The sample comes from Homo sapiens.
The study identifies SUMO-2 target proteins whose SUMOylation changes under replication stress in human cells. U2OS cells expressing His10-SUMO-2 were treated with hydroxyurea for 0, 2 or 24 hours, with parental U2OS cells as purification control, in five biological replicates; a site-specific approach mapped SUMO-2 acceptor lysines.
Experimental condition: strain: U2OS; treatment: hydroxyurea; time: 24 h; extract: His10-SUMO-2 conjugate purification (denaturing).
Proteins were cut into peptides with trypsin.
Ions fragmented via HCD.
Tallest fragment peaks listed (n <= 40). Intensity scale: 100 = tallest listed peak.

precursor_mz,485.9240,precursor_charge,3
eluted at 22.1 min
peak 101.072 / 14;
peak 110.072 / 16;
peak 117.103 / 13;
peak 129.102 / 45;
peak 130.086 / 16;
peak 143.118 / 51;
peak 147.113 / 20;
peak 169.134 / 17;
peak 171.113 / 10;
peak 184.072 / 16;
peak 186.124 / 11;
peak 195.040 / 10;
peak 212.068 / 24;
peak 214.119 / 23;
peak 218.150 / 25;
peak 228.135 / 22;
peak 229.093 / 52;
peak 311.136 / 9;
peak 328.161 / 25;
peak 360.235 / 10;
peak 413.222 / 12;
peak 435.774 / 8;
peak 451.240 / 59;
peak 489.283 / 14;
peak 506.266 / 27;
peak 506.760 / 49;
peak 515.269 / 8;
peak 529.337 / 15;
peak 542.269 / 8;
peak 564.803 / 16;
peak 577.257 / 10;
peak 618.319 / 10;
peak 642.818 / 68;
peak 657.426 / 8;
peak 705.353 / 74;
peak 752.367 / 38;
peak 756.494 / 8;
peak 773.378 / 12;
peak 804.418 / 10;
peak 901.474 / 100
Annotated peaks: y1 +K = 147.113; y3 +GR = 360.235; y4 +E = 489.283; y5 +E = 618.319; y6 +S = 705.353; y7 +V = 804.418; y8 +P = 901.474; y8(2+) = 451.240; y9(2+) +Q = 515.269; y10(2+) +V = 564.803; b2 +NN = 229.093; b3 +V = 328.161; y1-H2O = 129.102; y1-NH3 = 130.086; y9-H2O(2+) = 506.266; y9-NH3(2+) = 506.760; b2-NH3 = 212.068; b3-NH3 = 311.136; internal NV-CO = 186.124; internal NV = 214.119; internal VQ = 228.135; immonium Q = 101.072
Likeliest peptide: NNVVQPVSEEGRK (confidence 99%)
Modified residues: none; Formula: C60H102N20O22; Calculated mass: 1454.7478 Da; Cleavages seen: 10 of 12; From protein: Heat shock factor protein 2 (HSF2, Q03933); Species: Homo sapiens; Observed mass: 1454.750 Da